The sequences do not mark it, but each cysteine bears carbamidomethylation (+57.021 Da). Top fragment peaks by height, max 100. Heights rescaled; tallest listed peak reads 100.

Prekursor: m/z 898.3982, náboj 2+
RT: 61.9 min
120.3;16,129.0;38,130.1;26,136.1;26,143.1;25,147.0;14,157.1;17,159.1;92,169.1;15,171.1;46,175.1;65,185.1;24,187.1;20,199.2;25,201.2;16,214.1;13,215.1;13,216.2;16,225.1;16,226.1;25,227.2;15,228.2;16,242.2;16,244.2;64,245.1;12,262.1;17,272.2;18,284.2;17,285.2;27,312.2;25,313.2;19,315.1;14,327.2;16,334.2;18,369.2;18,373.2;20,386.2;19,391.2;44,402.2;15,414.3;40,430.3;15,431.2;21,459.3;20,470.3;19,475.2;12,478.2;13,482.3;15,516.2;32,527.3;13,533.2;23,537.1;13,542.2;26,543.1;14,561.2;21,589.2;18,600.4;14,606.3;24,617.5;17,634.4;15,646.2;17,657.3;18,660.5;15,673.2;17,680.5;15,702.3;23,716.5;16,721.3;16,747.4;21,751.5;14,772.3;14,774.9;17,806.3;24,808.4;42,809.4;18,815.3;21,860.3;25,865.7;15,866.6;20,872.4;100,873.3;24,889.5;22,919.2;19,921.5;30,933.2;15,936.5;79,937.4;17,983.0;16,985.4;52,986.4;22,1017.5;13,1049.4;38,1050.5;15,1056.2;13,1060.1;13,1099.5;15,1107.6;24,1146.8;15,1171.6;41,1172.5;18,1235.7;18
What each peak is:
143.1 a2
157.1 y1-H2O
159.1 imm W
171.1 b2
175.1 y1
285.2 b3
312.2 y2
414.3 b4
459.3 y3
533.2 a5
561.2 b5
606.3 y4
721.3 y5
747.4 b6
936.5 y8
937.4 y8 iso1
1049.4 y9
1050.5 y9 iso1
1235.7 y10
Interpretation: GINEFWIGSADM(+15.99)M(+15.99)HR
How sure: 0.99
Modifications: oxidation on M12 and oxidation on M13; Theoretical neutral mass: 1794.7818 Da; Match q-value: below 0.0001; Source protein: Polyphosphate kinase (ppk, A0QUZ3); Location: 654-668; Protein's organism: Mycolicibacterium smegmatis; Measured neutral mass: 1794.782 Da; Order not fixed by the main ion series: G1-I2, G8-A10

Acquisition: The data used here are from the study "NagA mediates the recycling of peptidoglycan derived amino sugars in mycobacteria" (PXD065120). This one is from Mycolicibacterium smegmatis. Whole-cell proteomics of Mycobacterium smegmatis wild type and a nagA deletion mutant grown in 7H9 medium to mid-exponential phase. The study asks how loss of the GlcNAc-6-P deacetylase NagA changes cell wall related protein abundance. Experimental condition: material: whole cells; medium: Middlebrook 7H9; time: mid-exponential phase (OD600 0.8); genotype: nagA deletion mutant. Proteolysis: trypsin. The instrument in this experiment was Orbitrap Fusion. Fragment tolerance: 0.5 m/z.